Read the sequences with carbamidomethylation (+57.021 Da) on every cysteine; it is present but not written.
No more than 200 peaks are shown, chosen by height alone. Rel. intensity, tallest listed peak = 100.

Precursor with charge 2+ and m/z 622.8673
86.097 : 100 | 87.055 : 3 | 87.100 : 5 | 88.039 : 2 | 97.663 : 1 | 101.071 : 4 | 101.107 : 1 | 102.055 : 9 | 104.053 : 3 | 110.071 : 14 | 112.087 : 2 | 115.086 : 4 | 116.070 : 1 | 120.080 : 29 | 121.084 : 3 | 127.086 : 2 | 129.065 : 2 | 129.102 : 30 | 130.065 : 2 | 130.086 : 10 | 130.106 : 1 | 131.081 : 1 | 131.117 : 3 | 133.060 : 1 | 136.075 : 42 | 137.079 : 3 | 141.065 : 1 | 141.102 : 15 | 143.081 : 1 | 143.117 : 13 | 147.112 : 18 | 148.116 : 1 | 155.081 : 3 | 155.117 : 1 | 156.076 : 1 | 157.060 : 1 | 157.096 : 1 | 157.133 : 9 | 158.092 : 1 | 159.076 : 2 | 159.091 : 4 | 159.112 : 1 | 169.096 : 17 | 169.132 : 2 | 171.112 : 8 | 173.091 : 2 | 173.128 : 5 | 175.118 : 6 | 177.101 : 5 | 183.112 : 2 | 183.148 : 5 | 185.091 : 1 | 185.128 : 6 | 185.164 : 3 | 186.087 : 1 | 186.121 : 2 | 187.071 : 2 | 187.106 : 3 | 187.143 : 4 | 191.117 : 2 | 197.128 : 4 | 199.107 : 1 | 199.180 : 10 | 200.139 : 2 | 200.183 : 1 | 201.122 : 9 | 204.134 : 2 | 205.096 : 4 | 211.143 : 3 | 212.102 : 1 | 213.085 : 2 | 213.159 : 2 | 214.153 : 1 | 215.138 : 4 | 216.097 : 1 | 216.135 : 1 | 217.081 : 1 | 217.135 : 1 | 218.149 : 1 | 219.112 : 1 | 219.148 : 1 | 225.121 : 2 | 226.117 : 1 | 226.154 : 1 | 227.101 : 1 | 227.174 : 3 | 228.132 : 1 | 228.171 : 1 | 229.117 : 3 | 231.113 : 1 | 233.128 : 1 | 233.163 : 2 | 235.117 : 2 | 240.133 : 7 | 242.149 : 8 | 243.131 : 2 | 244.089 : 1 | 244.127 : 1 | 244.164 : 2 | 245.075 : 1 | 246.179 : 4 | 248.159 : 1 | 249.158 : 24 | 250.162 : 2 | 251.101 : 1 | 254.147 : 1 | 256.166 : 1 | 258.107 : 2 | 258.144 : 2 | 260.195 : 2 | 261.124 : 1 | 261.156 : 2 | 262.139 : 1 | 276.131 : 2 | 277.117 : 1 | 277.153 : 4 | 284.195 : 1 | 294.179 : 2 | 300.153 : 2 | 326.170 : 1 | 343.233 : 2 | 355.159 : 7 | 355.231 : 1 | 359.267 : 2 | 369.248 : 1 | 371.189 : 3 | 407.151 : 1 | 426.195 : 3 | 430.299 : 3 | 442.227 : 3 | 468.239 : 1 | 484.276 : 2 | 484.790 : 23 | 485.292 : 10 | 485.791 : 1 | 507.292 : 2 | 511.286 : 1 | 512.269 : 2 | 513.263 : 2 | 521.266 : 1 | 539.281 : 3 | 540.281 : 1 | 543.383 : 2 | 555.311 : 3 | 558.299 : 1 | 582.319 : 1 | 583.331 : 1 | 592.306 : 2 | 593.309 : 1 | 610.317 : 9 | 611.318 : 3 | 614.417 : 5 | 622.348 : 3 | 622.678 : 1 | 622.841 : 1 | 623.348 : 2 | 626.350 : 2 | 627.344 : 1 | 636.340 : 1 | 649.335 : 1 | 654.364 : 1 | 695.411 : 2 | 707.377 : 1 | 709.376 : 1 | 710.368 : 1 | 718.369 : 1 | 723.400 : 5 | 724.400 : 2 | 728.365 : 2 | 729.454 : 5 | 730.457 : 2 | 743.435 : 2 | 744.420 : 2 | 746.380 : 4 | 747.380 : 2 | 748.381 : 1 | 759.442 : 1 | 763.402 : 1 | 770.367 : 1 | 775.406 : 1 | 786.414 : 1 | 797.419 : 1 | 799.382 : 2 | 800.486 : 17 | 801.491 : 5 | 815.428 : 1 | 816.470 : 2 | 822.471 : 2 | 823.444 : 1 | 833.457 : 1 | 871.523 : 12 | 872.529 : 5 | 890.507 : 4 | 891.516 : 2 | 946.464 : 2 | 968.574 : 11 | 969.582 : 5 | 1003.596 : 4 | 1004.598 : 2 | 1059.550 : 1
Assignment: LYPAADALALVK
Reliability: 0.99
Elemental formula: C59H97N13O16 | Calculated monoisotopic mass: 1243.7176 Da | Bond coverage: 10 of 11 | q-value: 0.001 | Order not shown by the fragments: L1-Y2
What each peak is: 86.097 Imm-L/I, 87.100 Imm-L/I+i, 88.039 Imm-D, 101.107 Imm-K, 115.086 int. AA-28, 129.102 y1-18, 130.086 y1-17, 130.106 y1-18+i, 136.075 Imm-Y, 137.079 Imm-Y+i, 141.102 int. PA-28, 143.081 int. AA, 147.112 y1, 148.116 y1+i, 157.133 int. AL-28, 159.076 int. AD-28, 169.096 int. PA, 185.128 int. AL, 185.164 int. LV-28, 187.071 int. AD, 213.159 int. LV, 228.171 y2-18, 233.128 int. YP-28, 240.133 int. PAA, 246.179 y2, 249.158 a2, 250.162 a2+i, 256.166 int. ALA, 258.107 int. AAD, 261.124 int. YP, 277.153 b2, 284.195 int. ALV, 300.153 int. DAL, 355.159 int. PAAD, 359.267 y3, 369.248 int. ALAL, 371.189 int. ADAL, 426.195 int. PAADA, 430.299 y4, 484.790 y10^2, 485.292 y10^2+i, 485.791 y10^2+2i, 539.281 int. PAADAL, 540.281 int. PAADAL+i, 543.383 y5, 614.417 y6, 729.454 y7, 730.457 y7+i, 797.419 b8-18, 800.486 y8, 801.491 y8+i, 815.428 b8, 871.523 y9, 872.529 y9+i, 968.574 y10, 969.582 y10+i

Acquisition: Digestion enzyme: trypsin. Recorded with HCD fragmentation (instrument: Q Exactive Plus).